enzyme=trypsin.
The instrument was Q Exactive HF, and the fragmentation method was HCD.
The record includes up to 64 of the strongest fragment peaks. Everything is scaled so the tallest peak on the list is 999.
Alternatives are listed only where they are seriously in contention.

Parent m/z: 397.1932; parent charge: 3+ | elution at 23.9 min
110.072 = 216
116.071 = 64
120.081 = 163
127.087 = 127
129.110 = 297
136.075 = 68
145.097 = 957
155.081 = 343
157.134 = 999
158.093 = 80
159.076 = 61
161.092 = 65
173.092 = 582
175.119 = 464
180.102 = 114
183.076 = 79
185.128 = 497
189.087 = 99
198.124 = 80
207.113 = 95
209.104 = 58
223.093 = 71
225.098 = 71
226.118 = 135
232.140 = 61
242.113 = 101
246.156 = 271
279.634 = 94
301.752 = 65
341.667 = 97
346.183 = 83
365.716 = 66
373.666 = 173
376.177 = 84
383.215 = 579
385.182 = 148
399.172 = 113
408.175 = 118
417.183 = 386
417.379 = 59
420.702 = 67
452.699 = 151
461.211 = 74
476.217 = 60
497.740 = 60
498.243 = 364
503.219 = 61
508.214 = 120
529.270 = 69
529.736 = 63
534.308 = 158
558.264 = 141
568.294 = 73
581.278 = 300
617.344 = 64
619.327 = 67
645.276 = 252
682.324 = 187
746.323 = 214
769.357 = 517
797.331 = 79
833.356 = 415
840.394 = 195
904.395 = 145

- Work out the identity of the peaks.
  175.119 y(1) +R, 246.156 y(2) +A, 383.215 y(3) +H, 498.243 y(4) +D, 645.276 y(5) +M[Oxidation], 746.323 y(6) +T, 373.666 y(6)^2, 833.356 y(7) +S, 417.183 y(7)^2, 904.395 y(8) +A, 452.699 y(8)^2, 503.219 y(9)^2 +T, 185.128 b(2) +LA, 158.093 y(1)-NH3, 581.278 y(5)-CH4SO, 682.324 y(6)-CH4SO, 341.667 y(6)-CH4SO^2, 769.357 y(7)-CH4SO, 385.182 y(7)-CH4SO^2, 408.175 y(7)-H2O^2, 840.394 y(8)-CH4SO, 420.702 y(8)-CH4SO^2, 529.736 y(10)-H2O^2, 157.134 a(2), 145.097 internal AT-CO, 155.081 internal AT-H2O, 159.076 internal AS, 161.092 internal ST-CO, 173.092 internal AT, 189.087 internal ST, 209.104 internal HA, 110.072 imm(H)

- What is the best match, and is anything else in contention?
  LATASTM[Oxidation]DHAR (99%)